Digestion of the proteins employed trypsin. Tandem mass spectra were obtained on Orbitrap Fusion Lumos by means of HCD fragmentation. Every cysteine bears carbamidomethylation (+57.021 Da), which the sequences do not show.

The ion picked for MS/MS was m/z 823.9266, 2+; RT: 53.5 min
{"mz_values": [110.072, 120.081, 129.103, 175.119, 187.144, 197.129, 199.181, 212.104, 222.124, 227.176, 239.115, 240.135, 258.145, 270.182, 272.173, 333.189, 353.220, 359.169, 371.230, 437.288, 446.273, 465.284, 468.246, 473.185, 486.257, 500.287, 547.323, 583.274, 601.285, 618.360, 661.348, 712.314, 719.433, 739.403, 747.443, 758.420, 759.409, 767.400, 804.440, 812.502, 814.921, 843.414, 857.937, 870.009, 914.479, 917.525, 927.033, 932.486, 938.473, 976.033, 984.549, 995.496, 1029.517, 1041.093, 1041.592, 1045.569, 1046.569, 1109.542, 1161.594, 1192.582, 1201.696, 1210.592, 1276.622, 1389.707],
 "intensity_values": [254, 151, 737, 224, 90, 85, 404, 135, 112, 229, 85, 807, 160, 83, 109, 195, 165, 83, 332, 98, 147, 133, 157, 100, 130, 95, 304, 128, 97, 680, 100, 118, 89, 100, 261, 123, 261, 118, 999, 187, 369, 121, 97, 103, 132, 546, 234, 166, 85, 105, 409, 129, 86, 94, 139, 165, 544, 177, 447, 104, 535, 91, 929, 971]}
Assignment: EKLDDELWATLSAR
Posterior probability: 99%
Calculated mass: 1645.8312 Da
Mass error: +4.5 ppm
Intensity explained: 56%
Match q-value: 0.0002
Order taken from the database: S12-A13
Fragment matches: y1 (175.12), y3 (333.19), y4 (446.27), y5 (547.32), y6 (618.36), y7 (804.44), y8 (917.53), y9 (1046.57), y10 (1161.59), y11 (1276.62), y12 (1389.71), y13++ (759.41), b2 (258.15), b3 (371.23), b4 (486.26), b5 (601.29), b7 (843.41), b2-H2O (240.14), b3-H2O (353.22), b4-H2O (468.25), b5-H2O (583.27), b6-H2O (712.31), precursor-H2O++ (814.92)